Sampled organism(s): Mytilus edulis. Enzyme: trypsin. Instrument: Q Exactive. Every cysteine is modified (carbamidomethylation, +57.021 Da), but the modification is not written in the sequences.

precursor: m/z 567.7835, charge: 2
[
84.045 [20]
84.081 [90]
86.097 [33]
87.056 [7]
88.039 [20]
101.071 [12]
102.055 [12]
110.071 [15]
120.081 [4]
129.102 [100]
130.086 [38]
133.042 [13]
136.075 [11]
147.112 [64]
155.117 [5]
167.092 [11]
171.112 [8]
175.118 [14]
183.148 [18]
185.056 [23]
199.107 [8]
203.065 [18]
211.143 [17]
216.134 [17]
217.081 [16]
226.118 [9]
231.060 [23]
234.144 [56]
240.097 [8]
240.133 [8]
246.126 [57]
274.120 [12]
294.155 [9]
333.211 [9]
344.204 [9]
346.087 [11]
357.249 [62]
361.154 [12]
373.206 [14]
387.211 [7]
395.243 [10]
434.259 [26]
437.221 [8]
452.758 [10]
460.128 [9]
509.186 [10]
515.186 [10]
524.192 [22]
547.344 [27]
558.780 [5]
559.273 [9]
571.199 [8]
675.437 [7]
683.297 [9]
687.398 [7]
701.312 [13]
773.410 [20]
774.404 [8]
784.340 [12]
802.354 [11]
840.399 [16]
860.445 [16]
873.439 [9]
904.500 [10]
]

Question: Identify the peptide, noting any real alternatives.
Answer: DDDNKLTVSK [almost certain, 99%]

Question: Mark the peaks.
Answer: 84.081 = immonium K-NH3, 86.097 = immonium L/I, 87.056 = immonium N, 88.039 = a1, 129.102 = y1-H2O, 130.086 = y1-NH3, 147.112 = y1, 203.065 = a2, 216.134 = y2-H2O, 231.060 = b2, 234.144 = y2, 333.211 = y3, 346.087 = b3, 395.243 = y7++, 434.259 = y4, 452.758 = y8++, 460.128 = b4, 547.344 = y5, 558.780 = precursor-H2O++, 559.273 = precursor-NH3++, 571.199 = b5-NH3, 675.437 = y6, 683.297 = b6-H2O, 701.312 = b6, 784.340 = b7-H2O, 802.354 = b7, 904.500 = y8